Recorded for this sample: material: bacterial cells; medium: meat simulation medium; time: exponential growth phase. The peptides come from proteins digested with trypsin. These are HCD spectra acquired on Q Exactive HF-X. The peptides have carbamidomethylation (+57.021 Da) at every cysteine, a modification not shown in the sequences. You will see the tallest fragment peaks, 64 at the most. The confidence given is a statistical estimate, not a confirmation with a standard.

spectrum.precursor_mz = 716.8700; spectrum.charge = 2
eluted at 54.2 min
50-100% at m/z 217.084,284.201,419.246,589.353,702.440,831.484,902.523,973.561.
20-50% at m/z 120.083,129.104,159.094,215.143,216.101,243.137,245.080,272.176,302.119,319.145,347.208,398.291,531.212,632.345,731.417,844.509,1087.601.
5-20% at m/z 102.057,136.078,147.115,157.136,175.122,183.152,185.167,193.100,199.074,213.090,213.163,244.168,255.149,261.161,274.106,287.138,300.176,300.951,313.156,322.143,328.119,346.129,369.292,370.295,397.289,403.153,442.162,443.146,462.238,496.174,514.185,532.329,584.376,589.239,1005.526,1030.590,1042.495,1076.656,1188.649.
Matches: {"N[+0.9840]ETNAAELGIFPR": "probable"}
Mods: deamidation on N1; Elemental formula: C62H97N17O22; Calculated mass: 1431.6994 Da; Precursor mass error: +18.2 ppm; Cleavages seen: 11 of 12; Source protein: Transcription termination/antitermination protein NusA (nusA, A0A1D2LU93); Residues: 339-351; Residues the ladder does not order: N1-E2
Matched peaks: 102.057 immonium E, 120.083 immonium F, 175.122 y(1), 215.143 internal EL-CO, 216.101 internal TN, 217.084 a(2), 243.137 internal EL, 245.080 b(2), 255.149 y(2)-NH3, 272.176 y(2), 284.201 internal LGI, 287.138 internal TNA, 328.119 b(3)-H2O, 346.129 b(3), 419.246 y(3), 442.162 b(4)-H2O, 443.146 b(4)-NH3, 514.185 b(5)-NH3, 531.212 b(5), 532.329 y(4), 589.353 y(5), 702.440 y(6), 831.484 y(7), 902.523 y(8), 973.561 y(9), 1087.601 y(10), 1188.649 y(11)